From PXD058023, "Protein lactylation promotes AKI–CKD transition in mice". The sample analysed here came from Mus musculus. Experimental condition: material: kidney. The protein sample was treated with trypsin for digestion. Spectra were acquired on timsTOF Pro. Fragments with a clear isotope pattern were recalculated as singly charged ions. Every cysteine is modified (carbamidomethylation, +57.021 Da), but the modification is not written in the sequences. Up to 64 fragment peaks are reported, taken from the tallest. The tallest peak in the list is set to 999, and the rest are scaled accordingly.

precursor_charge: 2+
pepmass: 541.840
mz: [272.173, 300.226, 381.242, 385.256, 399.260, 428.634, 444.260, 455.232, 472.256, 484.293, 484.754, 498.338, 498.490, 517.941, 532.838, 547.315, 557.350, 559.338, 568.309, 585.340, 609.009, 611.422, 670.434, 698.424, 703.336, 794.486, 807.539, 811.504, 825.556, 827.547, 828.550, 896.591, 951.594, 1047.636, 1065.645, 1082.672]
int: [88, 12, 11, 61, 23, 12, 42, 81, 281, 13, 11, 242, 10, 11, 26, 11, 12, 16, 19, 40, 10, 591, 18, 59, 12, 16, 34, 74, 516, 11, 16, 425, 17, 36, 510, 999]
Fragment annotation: 272.173 y_2, 385.256 y_3, 399.260 internal AK(+86.04)I, 444.260 a_3, 455.232 b_3-17, 472.256 b_3, 498.338 y_4, 532.838 p-18^2, 568.309 b_4-17, 585.340 b_4, 611.422 y_5, 698.424 b_5, 794.486 b_6-17, 811.504 b_6, 825.556 y_6, 896.591 y_7, 1082.672 p
Leading candidate: WAK(+86.04)IILPR (prob. 0.90)
Molecular formula: C53H87N13O11; Theoretical neutral mass: 1081.6648 Da; Source protein: Isoamyl acetate-hydrolyzing esterase 1 homolog (Iah1, Q9DB29); Residues: 61-68; Protein's organism: Mus musculus; Observed mass: 1081.665 Da; Stretches of unproven order: P7-R8